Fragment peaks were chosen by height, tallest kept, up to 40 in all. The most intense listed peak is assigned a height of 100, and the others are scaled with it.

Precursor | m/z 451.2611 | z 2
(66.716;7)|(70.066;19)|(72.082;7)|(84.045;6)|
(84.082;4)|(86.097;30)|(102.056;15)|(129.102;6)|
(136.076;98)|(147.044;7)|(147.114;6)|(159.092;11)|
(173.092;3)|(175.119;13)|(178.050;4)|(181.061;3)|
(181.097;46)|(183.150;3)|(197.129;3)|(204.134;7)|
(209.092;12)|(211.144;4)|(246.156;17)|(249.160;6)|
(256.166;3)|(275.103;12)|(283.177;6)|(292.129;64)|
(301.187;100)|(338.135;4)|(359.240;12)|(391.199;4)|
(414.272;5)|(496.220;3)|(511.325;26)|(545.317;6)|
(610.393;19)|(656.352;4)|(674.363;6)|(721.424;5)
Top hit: YQVPLPGK (high)
Mods: none | Formula: C43H68N10O11 | Precursor mass error: +0.8 ppm | Explained intensity: 71% | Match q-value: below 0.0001 | Protein match: 2-methylcitrate dehydratase (Pden_1348, A1B1Q8) | Location: 268-275 | Residues the ladder does not order: Y1-Q2
Explained peaks: 147.114 = y1, 204.134 = y2, 301.187 = y3, 414.272 = y4, 511.325 = y5, 256.166 = y5^2, 610.393 = y6, 292.129 = b2, 391.199 = b3, 129.102 = y1-H2O, 283.177 = y3-H2O, 721.424 = y7-NH3, 275.103 = b2-NH3, 183.150 = internal-PL-CO, 197.129 = internal-VP, 211.144 = internal-PL, 70.066 = P immonium, 72.082 = V immonium, 84.045 = Q-NH3 immonium, 84.082 = K-NH3 immonium, 86.097 = L/I immonium, 136.076 = Y immonium

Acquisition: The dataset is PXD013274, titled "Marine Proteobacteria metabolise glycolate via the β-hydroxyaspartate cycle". Sample from Paracoccus denitrificans PD1222. The study asks how marine Proteobacteria assimilate glyoxylate derived from glycolate, and proposes the β-hydroxyaspartate cycle. The proteome of Paracoccus denitrificans grown on glycolate was compared with growth on succinate, with four replicate cultures per carbon source. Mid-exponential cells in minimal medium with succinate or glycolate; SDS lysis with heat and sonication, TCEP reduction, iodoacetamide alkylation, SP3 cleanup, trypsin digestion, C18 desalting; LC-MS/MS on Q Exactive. Sample details: strain: PD1222; material: cells; time: mid-exponential phase; extract: SDS lysate, tryptic peptides (SP3). Digestion enzyme: trypsin. The measurements were made on Q Exactive.